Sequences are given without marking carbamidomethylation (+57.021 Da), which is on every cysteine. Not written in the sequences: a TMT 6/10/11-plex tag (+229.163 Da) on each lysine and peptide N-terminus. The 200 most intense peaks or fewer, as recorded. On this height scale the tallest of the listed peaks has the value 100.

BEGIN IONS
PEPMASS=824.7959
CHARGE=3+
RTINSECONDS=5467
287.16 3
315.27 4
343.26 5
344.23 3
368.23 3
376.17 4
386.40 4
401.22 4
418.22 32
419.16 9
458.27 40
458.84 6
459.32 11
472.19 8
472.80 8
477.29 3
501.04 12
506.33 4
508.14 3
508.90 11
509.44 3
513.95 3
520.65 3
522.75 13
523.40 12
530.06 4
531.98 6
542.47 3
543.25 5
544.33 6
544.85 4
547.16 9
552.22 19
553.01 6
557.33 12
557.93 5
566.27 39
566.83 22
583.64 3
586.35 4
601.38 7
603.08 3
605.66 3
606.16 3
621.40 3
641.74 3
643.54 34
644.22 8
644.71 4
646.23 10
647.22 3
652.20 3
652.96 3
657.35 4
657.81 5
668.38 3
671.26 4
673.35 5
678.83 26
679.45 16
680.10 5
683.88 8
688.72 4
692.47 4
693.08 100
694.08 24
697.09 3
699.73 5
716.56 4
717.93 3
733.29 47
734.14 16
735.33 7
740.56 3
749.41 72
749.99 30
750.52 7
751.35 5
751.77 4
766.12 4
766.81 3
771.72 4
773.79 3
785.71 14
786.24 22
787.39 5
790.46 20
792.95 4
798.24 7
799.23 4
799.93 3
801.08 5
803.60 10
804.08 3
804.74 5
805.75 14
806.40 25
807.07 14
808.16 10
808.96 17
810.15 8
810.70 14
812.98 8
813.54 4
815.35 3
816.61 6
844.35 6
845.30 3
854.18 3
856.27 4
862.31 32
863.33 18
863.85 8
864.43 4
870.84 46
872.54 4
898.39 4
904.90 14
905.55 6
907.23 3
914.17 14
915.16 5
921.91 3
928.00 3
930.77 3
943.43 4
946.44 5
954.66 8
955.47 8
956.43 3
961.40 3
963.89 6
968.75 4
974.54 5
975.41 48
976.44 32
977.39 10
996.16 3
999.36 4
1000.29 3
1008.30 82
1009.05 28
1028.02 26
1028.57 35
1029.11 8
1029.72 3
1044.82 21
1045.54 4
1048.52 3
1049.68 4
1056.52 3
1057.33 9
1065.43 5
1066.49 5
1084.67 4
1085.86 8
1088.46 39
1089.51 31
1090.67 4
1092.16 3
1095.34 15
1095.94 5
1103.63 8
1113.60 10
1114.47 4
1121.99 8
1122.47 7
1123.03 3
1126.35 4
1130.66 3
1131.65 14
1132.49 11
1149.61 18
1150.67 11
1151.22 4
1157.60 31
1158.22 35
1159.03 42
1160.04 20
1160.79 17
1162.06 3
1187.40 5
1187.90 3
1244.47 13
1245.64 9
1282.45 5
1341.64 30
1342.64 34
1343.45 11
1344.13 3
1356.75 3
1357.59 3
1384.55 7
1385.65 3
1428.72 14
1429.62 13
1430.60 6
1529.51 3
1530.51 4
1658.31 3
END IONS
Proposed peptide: IDKQTSPGVLLESVEGGER (99%)
PTMs: only the fixed ones
Elemental formula: C101[13C]8H184N26[15N]2O36
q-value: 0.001
Measured neutral mass: 2471.366 Da
Stretches of unproven order: I1-D2, K3-T5, G16-E18
Ion assignments: 693.08 -> b9++; 1008.30 -> y17++; 749.41 -> b10++; 975.41 -> y9+; 733.29 -> y7+; 870.84 -> b12++; 458.27 -> b2+; 566.27 -> b6++; 1088.46 -> y10+; 1028.57 -> b15++; 643.54 -> b8++; 862.31 -> y8+; 976.44 -> y9+ iso1; 418.22 -> y4+; 1089.51 -> y10+ iso1; 1341.64 -> y13+; 806.40 -> b11++; 1149.61 -> b18++; 863.33 -> y8+ iso1; 734.14 -> y7+ iso1; 1131.65 -> b6+; 914.17 -> b13++; 1428.72 -> y14+; 1429.62 -> y14+ iso1; 1244.47 -> y12+; 522.75 -> b5++; 1132.49 -> b6+ iso1; 646.23 -> y6+; 1113.60 -> b6-H2O+; 547.16 -> y5+; 419.16 -> y4+ iso1; 1245.64 -> y12+ iso1; 954.66 -> b14-H2O++; 844.35 -> y8-H2O+; 1114.47 -> b6-H2O+ iso1; 647.22 -> y6+ iso1

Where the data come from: organism=Paulinella chromatophora. Experimental condition: material: cells; channels: 10 differential centrifugation fractions plus whole cell lysate. Proteins were cut into peptides with trypsin. Instrument used: Orbitrap Fusion Lumos. Fragmentation used: CID. Fragments were measured at unit resolution, so match them within 0.5 m/z.